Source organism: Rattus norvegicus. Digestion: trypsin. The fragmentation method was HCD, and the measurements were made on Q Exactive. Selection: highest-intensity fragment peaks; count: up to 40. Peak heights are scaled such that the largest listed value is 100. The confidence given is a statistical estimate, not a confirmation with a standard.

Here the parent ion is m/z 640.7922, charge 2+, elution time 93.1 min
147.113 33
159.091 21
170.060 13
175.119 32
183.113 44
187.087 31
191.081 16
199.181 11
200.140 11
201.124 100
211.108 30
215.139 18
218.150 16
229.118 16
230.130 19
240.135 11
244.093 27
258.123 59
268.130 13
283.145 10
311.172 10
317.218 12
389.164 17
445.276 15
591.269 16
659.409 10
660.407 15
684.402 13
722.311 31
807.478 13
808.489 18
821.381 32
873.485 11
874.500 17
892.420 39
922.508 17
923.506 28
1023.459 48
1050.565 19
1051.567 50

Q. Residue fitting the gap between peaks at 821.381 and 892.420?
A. gap=71.039; residue=alanine (A); residue mass=71.037

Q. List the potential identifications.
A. AWMAVMSEAER
Reliability: very high, 99%

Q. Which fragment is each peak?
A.
258.123	b_2
1023.459	y_9
892.420	y_8
821.381	y_7
175.119	y_1
722.311	y_6
159.091	W immonium
230.130	a_2
389.164	b_3
591.269	y_5

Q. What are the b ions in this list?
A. b2 and b3.